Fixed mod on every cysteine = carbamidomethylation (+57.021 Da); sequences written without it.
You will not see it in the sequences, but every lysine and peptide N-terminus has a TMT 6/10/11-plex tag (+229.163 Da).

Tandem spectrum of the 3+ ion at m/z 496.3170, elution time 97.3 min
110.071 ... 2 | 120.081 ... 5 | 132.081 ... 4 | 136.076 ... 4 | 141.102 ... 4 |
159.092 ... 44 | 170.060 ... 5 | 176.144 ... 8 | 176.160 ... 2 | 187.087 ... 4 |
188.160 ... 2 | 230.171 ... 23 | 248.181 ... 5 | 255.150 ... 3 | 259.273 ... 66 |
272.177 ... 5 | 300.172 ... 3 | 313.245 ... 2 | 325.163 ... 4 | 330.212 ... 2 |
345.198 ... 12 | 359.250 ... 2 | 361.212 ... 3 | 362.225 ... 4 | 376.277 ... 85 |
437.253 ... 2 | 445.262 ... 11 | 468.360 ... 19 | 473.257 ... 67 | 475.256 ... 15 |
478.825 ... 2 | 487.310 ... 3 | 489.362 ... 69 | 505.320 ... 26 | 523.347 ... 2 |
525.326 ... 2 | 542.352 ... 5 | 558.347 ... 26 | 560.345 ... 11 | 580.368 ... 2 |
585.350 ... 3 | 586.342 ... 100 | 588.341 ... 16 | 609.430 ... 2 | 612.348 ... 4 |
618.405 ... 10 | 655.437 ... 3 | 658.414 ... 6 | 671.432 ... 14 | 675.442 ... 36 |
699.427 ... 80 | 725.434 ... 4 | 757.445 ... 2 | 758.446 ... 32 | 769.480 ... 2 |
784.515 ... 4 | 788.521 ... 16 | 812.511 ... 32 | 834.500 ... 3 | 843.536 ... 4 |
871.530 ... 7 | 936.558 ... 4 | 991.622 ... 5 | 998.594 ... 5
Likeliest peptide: DQLLLWLK [very high, 99%]
Elemental formula: C66[13C]8H121N13[15N]2O16
Precursor mass error: -2.2 ppm
Cleavages seen: 7 of 7
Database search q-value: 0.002
Source protein: Transcription repressor NadR (nadR, P39667)
Species: Bacillus subtilis
Precursor neutral mass: 1485.929 Da
Annotation: 376.277 is y1 | 489.362 is y2 | 675.442 is y3 | 788.521 is y4 | 345.198 is b1 | 473.257 is b2 | 586.342 is b3 | 699.427 is b4 | 812.511 is b5 | 998.594 is b6 | 359.250 is y1-NH3 | 658.414 is y3-NH3 | 445.262 is a2 | 558.347 is a3 | 671.432 is a4 | 784.515 is a5 | 272.177 is int LW-CO | 300.172 is int LW | 159.092 is W immonium | 230.171 is tag ion
Likely also present: MNILGLIEK (3+, m/z 496.98): 475.256 is b2 | 505.320 is y2 | 588.341 is b3 | 618.405 is y3 | 758.446 is b5 | 871.530 is b6

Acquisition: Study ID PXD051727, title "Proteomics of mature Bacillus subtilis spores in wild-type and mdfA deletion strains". This one is from Bacillus subtilis PY79. The sample: strain: PY79; material: mature spores; extract: high pH reversed-phase peptide fraction; fraction: 7. Protease used: trypsin. The measurements were made on Orbitrap Fusion.